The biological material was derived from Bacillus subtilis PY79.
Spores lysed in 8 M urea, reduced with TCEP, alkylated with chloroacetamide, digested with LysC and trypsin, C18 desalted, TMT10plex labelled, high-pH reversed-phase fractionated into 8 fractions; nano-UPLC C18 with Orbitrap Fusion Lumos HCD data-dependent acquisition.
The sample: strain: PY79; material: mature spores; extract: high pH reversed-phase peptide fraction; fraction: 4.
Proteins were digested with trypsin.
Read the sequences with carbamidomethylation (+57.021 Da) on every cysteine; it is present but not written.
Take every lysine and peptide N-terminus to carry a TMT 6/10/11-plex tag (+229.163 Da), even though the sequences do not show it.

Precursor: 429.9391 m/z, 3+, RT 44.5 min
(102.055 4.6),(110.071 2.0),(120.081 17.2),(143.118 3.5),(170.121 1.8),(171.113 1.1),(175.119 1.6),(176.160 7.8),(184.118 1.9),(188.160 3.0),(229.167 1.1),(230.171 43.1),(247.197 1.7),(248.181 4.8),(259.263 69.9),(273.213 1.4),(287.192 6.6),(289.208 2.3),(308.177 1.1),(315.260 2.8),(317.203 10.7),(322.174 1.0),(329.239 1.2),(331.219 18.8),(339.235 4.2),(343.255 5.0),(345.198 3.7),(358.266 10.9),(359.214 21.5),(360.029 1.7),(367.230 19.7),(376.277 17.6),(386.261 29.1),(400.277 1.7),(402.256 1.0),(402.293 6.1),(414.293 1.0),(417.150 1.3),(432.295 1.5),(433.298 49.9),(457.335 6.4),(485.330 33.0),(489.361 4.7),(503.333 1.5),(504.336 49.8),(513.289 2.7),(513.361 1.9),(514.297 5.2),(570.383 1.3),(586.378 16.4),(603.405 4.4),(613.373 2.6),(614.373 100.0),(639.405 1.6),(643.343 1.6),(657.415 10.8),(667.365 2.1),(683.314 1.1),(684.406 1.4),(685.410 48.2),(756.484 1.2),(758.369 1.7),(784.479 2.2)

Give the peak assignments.
mz,ion
614.373,b4
433.298,y2
504.336,y3
685.410,b5
230.171,intact tag
485.330,b3
386.261,b2
376.277,y1
586.378,y4-NH3
358.266,a2
657.415,y5-NH3
287.192,b1
457.335,a3
102.055,E immonium
603.405,y4
143.118,int AV-CO
784.479,b6
756.484,a6
171.113,int AV

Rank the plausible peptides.
- GVVEAVAGK, 0.99

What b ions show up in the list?
b1, b2, b3, b4, b5 and b6.

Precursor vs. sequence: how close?
Calculated m/z 429.9394 implies an error of -0.7 ppm.

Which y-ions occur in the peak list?
y1, y2, y3 and y4.